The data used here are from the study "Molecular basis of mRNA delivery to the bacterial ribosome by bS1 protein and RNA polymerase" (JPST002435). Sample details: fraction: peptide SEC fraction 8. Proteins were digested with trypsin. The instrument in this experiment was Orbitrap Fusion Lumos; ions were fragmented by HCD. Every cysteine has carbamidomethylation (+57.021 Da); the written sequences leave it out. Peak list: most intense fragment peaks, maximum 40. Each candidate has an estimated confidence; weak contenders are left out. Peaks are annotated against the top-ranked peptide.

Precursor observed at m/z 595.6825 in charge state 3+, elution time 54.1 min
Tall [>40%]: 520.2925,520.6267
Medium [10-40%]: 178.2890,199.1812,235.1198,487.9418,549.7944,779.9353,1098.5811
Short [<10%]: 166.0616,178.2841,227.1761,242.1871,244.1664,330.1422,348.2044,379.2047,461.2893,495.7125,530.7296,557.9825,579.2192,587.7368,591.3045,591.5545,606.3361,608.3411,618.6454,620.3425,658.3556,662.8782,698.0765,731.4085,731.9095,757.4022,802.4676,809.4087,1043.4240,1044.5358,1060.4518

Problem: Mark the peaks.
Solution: 199.1812 [a2+] | 227.1761 [b2+] | 244.1664 [y2+] | 348.2044 [internal LPH] | 379.2047 [y6++] | 461.2893 [b4+] | 487.9418 [y12+++] | 520.2925 [y13+++] | 520.6267 [y13+++ 13C] | 549.7944 [y9++] | 606.3361 [y10++] | 620.3425 [y5+] | 662.8782 [y11++] | 731.4085 [y12++] | 731.9095 [y12++ 13C] | 757.4022 [y6+] | 779.9353 [y13++] | 1098.5811 [y9+]

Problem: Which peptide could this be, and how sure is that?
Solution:
1. LLPHIIPMLHQTFPK (prob. 99%)